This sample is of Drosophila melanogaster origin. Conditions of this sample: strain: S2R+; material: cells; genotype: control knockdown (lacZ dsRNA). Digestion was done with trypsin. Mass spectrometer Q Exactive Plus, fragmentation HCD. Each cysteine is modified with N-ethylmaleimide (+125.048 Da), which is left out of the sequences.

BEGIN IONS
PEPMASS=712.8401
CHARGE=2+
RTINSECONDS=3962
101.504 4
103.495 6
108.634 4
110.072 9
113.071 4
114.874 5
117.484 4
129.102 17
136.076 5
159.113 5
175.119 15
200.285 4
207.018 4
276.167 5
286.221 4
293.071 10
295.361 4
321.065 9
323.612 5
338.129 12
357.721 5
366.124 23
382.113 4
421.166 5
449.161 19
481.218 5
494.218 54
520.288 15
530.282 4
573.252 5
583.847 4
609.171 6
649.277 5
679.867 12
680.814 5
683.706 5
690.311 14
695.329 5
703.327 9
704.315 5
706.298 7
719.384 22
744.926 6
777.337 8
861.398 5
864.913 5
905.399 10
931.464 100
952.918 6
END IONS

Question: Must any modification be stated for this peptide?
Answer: No, none.

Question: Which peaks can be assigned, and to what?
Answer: y1 at 175.12 | y2 at 276.17 | y4 at 520.29 | y6 at 719.38 | y8 at 931.46 | y9++ at 530.28 | b2 at 366.12 | b3 at 494.22 | b5 at 706.30 | b6 at 777.34 | b7 at 905.40 | a2 at 338.13 | imm. H at 110.07

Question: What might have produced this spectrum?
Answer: CHKPDAQPFTR
ID confidence: firm, 99%
Alternative assignments: none